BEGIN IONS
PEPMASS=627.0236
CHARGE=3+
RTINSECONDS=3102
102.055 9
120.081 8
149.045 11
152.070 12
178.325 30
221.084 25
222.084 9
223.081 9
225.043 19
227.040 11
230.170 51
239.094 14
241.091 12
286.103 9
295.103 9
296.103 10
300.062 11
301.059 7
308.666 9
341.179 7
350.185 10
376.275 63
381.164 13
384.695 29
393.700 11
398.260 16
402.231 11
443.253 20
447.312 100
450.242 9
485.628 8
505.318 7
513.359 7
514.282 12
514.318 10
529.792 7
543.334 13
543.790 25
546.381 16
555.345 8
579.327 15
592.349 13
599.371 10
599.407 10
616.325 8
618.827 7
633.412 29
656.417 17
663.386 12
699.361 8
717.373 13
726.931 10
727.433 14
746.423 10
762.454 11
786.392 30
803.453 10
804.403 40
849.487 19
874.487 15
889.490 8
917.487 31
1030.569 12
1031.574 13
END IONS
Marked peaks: 230.170 -> intact tag, 376.275 -> y1+, 443.253 -> internal LLSQ[+0.9840], 447.312 -> y2+, 546.381 -> y3+, 616.325 -> b4+, 633.412 -> y4+, 699.361 -> b5-H2O+, 717.373 -> b5+, 762.454 -> y5+, 786.392 -> b6-H2O+, 804.403 -> b6+, 849.487 -> y6+, 889.490 -> a7+, 917.487 -> b7+, 1030.569 -> b8+, 1031.574 -> b8+ isotope
Peptide matches:
1. [+229.1629]-GNNTTSLLSQ[+0.9840]SVAK[+229.1629], 0.99
PTMs: a TMT 6/10/11-plex tag on the N-terminus, deamidation on Q10 and a TMT 6/10/11-plex tag on K14; Error: +1.4 ppm; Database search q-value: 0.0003; Organism: Mus musculus; Measured neutral mass: 1878.049 Da

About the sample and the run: The sample under study is from Mus musculus. The sample: strain: C57BL/6J; material: quadriceps muscle; extract: TiO2 phosphopeptide enrichment (acetyl-lysine flow-through); sex: male; mixed groups: young, aged, aged + Corylin, pooled reference. Protein digestion was performed with trypsin. The mass spectrometer was Orbitrap Fusion Lumos.